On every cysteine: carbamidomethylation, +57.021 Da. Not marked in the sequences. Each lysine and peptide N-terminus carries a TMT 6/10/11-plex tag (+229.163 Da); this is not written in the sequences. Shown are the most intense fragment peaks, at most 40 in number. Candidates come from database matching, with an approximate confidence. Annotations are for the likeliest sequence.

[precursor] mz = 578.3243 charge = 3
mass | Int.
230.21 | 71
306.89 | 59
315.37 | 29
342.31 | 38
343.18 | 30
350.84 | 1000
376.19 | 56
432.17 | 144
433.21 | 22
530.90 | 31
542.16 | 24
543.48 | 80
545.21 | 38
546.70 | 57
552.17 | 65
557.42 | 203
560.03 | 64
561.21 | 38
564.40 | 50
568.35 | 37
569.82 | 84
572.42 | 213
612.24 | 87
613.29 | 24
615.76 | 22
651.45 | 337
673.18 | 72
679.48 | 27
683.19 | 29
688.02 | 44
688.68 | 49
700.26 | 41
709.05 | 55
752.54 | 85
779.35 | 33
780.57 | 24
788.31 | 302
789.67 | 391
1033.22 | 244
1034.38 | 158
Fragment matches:
376.19: y1
700.26: y4
350.84: y4^2
530.90: y8^2
615.76: y10^2
651.45: y11^2
709.05: y12^2
432.17: b2
560.03: b4
673.18: b5
1033.22: b9
612.24: y3-NH3
683.19: y4-NH3
542.16: b4-H2O
572.42: parent-H2O^3
433.21: b2 isotope
613.29: y3-NH3 isotope
1034.38: b9 isotope
Peptide candidates:
1) SDAGISSADAPRK, probability 99%
Formula: C67[13C]8H127N19[15N]2O25 | Theoretical neutral mass: 1731.9521 Da | Error: -0.6 ppm | Matched intensity: 59% | Bonds covered: 7 of 12 | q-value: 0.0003 | Protein match: Leucine-rich repeat and immunoglobulin-like domain-containing nogo receptor-interacting protein 1 (Lingo1, Q9D1T0) | Residues: 596-608 | Taxon: Mus musculus | Measured neutral mass: 1731.951 Da

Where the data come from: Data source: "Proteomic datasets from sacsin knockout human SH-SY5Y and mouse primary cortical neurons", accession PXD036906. Sampled organism(s): Mus musculus. Cleavage enzyme: trypsin. Precursor fragmentation: CID. MS2 resolution: low (0.5 m/z tolerance).